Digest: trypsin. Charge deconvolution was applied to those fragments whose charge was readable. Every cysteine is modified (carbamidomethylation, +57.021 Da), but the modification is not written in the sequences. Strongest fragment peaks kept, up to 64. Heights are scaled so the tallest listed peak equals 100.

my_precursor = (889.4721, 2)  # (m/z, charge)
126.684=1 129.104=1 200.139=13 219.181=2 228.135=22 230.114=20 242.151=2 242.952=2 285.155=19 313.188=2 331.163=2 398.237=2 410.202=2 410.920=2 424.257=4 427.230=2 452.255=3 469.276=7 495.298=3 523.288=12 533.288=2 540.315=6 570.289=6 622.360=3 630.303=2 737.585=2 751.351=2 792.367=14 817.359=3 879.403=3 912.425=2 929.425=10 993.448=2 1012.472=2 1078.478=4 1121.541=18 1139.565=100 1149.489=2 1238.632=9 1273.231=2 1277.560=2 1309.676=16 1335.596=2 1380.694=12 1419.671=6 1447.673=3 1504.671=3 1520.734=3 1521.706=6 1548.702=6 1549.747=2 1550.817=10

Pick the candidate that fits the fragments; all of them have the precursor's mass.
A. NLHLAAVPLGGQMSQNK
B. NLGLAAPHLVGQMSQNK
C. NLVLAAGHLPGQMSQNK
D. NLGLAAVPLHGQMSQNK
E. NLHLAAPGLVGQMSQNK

D

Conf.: 0.99
Peaks accounted for:
129.104,y1-H2O
200.139,a2
228.135,b2
242.151,internal GLA
285.155,b3
313.188,internal GLAA
398.237,b4
452.255,b5-NH3
469.276,b5
523.288,b6-NH3
540.315,b6
570.289,y10²⁺
622.360,b7-NH3
792.367,y7
929.425,y8
1121.541,y10-H2O
1139.565,y10
1238.632,y11
1309.676,y12
1380.694,y13
1550.817,y15